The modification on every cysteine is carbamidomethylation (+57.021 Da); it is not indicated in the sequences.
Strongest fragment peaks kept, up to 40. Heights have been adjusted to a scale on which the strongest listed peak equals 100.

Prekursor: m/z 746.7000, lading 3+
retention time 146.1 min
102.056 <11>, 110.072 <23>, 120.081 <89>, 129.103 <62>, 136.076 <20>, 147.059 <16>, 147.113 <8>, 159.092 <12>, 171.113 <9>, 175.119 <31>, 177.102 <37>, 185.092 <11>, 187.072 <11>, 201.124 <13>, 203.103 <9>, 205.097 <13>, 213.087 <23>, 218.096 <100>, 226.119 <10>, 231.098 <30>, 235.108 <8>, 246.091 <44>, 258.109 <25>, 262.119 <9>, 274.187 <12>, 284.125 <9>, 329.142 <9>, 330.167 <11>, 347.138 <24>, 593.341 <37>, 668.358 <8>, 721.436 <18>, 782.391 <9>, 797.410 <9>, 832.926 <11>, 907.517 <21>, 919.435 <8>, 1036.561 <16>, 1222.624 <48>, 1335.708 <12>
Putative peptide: [+43.0058]-MATEVAADALGEEWKGYVVR
Confidence: near certain
Close rivals: none
Modifications: carbamylation on the N-terminus
Chemical formula: C98H152N26O32S
Precursor mass error: -0.2 ppm
Bond coverage: 10 of 19
Protein match: Small ribosomal subunit protein eS6 (RPS6, P62753)
Organism: Homo sapiens
Peaks accounted for: E immonium (102.056) | Y immonium (136.076) | a1 (147.059) | W immonium (159.092) | int VA (171.113) | y1 (175.119) | int AD (187.072) | int TE-CO (203.103) | int TE-H2O (213.087) | a2 (218.096) | int TE (231.098) | b2 (246.091) | int AAD (258.109) | y2 (274.187) | int TEV (330.167) | b3 (347.138) | y5 (593.341) | y11++ (668.358) | y6 (721.436) | y7 (907.517) | y8 (1036.561) | y10 (1222.624) | y11 (1335.708)

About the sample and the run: Species: Homo sapiens. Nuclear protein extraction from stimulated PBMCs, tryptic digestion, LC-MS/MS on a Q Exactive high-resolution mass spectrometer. The sample: material: peripheral blood mononuclear cells; treatment: inflammatory stimulation; extract: nuclear proteins; method: Q Exactive LC-MS/MS. Digestion enzyme: trypsin. The data were collected using HCD fragmentation.